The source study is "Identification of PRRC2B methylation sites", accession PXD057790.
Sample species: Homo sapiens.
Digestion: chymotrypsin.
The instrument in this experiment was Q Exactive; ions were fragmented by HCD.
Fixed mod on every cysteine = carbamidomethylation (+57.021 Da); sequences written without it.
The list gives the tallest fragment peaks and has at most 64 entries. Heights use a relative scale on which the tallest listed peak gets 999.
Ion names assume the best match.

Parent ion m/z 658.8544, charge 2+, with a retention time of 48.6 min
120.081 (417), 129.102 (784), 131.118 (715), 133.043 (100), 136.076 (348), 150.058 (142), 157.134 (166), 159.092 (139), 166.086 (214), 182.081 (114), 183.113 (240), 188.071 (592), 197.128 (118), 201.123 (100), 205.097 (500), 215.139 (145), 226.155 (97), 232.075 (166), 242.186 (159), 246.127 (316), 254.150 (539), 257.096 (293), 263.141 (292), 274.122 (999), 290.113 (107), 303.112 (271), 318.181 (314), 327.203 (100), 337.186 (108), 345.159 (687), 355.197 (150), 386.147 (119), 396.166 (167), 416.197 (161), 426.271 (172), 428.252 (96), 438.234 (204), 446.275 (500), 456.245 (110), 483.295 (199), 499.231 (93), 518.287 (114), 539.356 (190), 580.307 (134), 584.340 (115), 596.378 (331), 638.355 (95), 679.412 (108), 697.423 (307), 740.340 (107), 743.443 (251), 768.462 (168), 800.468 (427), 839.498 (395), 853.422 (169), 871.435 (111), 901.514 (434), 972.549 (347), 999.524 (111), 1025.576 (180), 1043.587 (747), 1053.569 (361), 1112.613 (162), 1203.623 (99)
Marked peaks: 133.043 = immonium C(cam), 159.092 = immonium W, 183.113 = int. SI-H2O, 201.123 = int. SI, 205.097 = y1, 232.075 = int. CA, 242.186 = int. IK, 246.127 = a2, 274.122 = b2, 303.112 = int. CAA, 318.181 = y2, 345.159 = b3, 355.197 = int. GPSI, 416.197 = b4, 426.271 = int. PSIK, 446.275 = y3, 499.231 = b5-H2O, 539.356 = int. PSIKI, 740.340 = b8-H2O, 743.443 = y6, 800.468 = y7, 853.422 = b9-H2O, 871.435 = b9, 901.514 = y8, 972.549 = y9, 999.524 = b10, 1025.576 = y10-H2O, 1043.587 = y10, 1112.613 = b11, 1203.623 = y11
Putative IDs:
#1 LCAATGPSIKIW, probability 99%
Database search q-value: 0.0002
Source protein: Small ribosomal subunit protein RACK1 (RACK1, P63244)
Residues: 248-259
Species: Homo sapiens
Precursor neutral mass: 1315.694 Da
Order not fixed by the main ion series: P7-I9